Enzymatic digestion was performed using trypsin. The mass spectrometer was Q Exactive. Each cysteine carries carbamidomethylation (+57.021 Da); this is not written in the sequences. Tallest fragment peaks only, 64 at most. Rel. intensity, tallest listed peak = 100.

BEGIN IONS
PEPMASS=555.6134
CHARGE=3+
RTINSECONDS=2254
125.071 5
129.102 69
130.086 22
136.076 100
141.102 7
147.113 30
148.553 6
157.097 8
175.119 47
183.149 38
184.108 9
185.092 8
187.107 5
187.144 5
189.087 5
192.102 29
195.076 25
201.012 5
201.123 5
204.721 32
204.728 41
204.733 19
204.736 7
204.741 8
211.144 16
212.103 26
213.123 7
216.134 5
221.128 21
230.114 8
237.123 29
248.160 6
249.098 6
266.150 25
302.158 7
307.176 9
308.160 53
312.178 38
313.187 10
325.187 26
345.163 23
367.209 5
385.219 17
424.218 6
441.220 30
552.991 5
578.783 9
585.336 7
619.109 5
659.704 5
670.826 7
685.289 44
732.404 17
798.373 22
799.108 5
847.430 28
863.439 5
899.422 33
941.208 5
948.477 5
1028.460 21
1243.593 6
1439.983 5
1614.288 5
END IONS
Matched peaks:
y1: 175.119
y2: 312.178
y3: 441.220
y5: 685.289
y6: 798.373
y7: 899.422
y8: 1028.460
y9 2+: 578.783
y10: 1243.593
y11 2+: 670.826
b2: 212.103
b3: 325.187
b2-NH3: 195.076
b3-H2O: 307.176
b3-NH3: 308.160
a2: 184.108
PSK internal: 313.187
Rank 1: NPLPSKETIEDEHR [0.99]
PTMs: none
Molecular formula: C70H113N21O26
Calculated monoisotopic mass: 1663.8166 Da
Precursor error: +1.1 ppm
Explained intensity: 36%
Cleavages seen: 11 of 13
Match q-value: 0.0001
Precursor neutral mass: 1663.818 Da